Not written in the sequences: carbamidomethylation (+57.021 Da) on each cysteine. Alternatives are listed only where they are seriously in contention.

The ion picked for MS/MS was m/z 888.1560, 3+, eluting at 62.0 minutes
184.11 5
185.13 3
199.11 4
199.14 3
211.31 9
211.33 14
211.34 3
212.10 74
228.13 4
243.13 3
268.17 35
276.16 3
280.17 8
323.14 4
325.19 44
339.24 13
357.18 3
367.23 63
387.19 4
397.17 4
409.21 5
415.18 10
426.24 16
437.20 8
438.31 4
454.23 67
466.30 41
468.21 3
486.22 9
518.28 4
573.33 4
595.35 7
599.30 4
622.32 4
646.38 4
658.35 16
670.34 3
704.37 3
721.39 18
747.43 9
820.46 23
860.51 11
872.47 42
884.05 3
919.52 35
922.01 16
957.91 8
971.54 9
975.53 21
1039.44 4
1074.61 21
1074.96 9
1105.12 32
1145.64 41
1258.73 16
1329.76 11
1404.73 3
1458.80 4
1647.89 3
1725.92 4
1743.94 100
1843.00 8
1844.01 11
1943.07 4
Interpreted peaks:
- y2 +EK, 276.16
- y4 +LE, 518.28
- y5 +K, 646.38
- y6 +T, 747.43
- y7 +L, 860.51
- y8 +D, 975.53
- y9 +V, 1074.61
- y10 +A, 1145.64
- y10^2, 573.33
- y11 +I, 1258.73
- y12 +A, 1329.76
- y13 +E, 1458.80
- y16 +PTS, 1743.94
- y16^2, 872.47
- y17 +V, 1843.00
- y17^2, 922.01
- y18^2 +V, 971.54
- y21^2 +PAV, 1105.12
- b2 +PN, 212.10
- b3 +L, 325.19
- b4 +E, 454.23
- b6 +PA, 622.32
- b7 +V, 721.39
- b8 +V, 820.46
- b9 +V, 919.52
- b14, 1404.73
- y3-H2O, 387.19
- y16-H2O, 1725.92
- b4-NH3, 437.20
- b7-NH3, 704.37
- a2, 184.11
- a4, 426.24
- internal AI, 185.13
- internal PT, 199.11
- internal VV, 199.14
- internal NL, 228.13
- internal LE, 243.13
- internal PAV, 268.17
- internal NLE, 357.18
- internal PAVV, 367.23
- internal PTSE, 415.18
- internal PAVVV, 466.30
- internal PTSEA, 486.22
- internal PTSEAI, 599.30
- y17 iso1, 1844.01
Interpretation: PNLEPAVVVPTSEAIAVDLTKLEEK
Confidence: 0.99
Lower-ranked matches: nothing close
Bond coverage: 18 of 24 | Source protein: Glycine dehydrogenase (decarboxylating) (gcvP, P74416) | Protein positions: 2-26 | Neutral mass: 2661.446 Da | Order not shown by the fragments: P1-N2, P5-A6, P10-S12, L22-E23, E24-K25

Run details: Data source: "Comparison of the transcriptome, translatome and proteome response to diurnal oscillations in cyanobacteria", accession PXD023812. Species sampled: Synechocystis sp. PCC 6803 substr. GT-I. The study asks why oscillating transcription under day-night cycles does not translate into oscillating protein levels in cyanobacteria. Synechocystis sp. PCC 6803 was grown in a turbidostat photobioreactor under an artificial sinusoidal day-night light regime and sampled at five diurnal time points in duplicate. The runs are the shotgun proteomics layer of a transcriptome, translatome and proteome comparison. Sample conditions: strain: PCC 6803 substrain GT-I; material: cells; medium: BG-11; setting: turbidostat photobioreactor, artificial day-night light regime, 7% CO2. Digestion was done with trypsin. Peptides were fragmented with HCD and the spectra were recorded on Q Exactive HF.